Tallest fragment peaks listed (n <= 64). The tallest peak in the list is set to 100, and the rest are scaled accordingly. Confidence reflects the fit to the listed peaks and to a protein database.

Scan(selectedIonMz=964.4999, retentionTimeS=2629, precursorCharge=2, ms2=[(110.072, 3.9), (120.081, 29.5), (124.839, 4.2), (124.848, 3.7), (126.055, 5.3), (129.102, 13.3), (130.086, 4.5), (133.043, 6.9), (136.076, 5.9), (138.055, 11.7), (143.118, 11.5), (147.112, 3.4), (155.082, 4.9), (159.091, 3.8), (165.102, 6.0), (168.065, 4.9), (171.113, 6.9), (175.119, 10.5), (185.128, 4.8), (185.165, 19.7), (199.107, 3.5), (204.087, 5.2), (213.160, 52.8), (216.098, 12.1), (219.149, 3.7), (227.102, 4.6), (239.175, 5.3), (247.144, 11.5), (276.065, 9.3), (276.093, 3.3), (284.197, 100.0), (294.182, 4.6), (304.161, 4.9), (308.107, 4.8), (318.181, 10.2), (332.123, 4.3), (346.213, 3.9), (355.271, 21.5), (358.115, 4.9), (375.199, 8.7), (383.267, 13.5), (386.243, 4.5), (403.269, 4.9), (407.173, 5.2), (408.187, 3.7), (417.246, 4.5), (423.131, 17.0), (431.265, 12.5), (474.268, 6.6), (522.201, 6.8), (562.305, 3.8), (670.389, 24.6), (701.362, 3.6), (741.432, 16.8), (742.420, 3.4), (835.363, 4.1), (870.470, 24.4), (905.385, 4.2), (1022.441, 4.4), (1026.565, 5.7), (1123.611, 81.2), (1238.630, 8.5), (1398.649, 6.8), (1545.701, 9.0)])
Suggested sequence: VLAVFC[+57.0215]DPVE[+57.0215]APVVAER
Estimated confidence: 25%
Competing matches: none
Precursor neutral mass: 1926.985 Da
Annotated peaks:
  175.119 y1
  304.161 y2
  375.199 y3
  474.268 y4
  670.389 y6
  741.432 y7
  1026.565 y9
  1123.611 y10
  562.305 y10 2+
  1238.630 y11
  1398.649 y12
  213.160 b2
  284.197 b3
  383.267 b4
  185.165 a2
  355.271 a4
  143.118 int. AV-CO
  171.113 int. AV
  185.128 int. LA
  219.149 int. VF-CO
  247.144 int. VF
  276.065 int. C[+57.0215]D
  308.107 int. FC[+57.0215]
  318.181 int. AVF
  407.173 int. VFC[+57.0215]
  423.131 int. FC[+57.0215]D
  431.265 int. LAVF
  522.201 int. VFC[+57.0215]D
  120.081 imm(F)
  133.043 imm(C(cam))

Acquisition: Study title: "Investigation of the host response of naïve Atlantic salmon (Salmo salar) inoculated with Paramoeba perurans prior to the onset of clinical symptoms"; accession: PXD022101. The origin of the sample is Salmo salar. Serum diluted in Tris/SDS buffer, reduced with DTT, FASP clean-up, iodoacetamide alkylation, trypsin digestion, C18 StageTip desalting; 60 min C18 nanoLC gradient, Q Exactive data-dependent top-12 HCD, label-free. Proteins were proteolysed with trypsin. Spectra were acquired by HCD fragmentation; the instrument was Q Exactive.